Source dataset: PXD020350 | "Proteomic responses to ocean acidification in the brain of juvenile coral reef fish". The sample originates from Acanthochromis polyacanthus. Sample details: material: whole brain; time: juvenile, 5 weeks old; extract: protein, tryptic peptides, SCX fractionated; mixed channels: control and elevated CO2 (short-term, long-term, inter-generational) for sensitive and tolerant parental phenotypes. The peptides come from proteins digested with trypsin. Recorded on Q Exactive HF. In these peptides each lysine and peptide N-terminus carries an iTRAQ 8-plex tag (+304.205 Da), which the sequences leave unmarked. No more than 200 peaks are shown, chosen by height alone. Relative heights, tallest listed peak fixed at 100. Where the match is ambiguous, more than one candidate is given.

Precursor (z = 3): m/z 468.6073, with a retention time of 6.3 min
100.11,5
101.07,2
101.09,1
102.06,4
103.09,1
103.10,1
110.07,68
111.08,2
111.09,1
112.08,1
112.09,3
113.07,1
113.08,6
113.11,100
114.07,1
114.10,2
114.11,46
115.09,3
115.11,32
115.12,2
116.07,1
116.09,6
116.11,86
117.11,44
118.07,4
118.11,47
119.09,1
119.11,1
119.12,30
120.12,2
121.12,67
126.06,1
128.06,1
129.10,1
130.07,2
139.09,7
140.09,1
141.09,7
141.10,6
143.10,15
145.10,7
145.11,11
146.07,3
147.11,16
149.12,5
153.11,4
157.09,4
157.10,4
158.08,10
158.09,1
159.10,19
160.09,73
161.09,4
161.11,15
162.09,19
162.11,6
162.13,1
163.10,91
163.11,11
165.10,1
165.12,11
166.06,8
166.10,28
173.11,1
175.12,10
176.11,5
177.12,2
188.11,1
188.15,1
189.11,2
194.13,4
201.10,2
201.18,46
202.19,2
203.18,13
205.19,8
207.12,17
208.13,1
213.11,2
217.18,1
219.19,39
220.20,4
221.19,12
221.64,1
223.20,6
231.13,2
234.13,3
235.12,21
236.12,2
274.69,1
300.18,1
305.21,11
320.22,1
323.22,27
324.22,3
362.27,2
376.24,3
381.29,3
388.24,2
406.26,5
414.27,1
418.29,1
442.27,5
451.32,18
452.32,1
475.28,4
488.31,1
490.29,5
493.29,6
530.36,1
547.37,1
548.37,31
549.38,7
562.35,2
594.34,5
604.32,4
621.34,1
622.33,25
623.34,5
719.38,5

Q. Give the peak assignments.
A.
- y1 +K, 451.32
- y2 +P, 548.37
- y2++, 274.69
- b1 +T, 406.26
- b2 +S, 493.29
- b3 +E, 622.33
- b4 +P, 719.38
- b2-H2O, 475.28
- b3-H2O, 604.32
- a3, 594.34
- imm. E, 102.06
- imm. H, 110.07
- intact tag, 305.21
- tag reporter, 113.11
- tag reporter, 114.10
- tag reporter, 114.11
- tag reporter, 115.11
- tag reporter, 115.12
- tag reporter, 116.11
- tag reporter, 117.11
- tag reporter, 118.11
- tag reporter, 119.11
- tag reporter, 119.12
- tag reporter, 120.12
- tag reporter, 121.12
- imm. H 13C, 111.08
- y1 13C, 452.32
- y2 13C, 549.38
- b3 13C, 623.34

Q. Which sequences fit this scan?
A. TSEPHPK
ID confidence: very strong

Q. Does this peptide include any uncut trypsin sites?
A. No missed sites.

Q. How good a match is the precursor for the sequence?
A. Error in ppm: -2.1 (calculated m/z 468.6083).

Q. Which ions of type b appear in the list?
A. b1, b2, b3 and b4.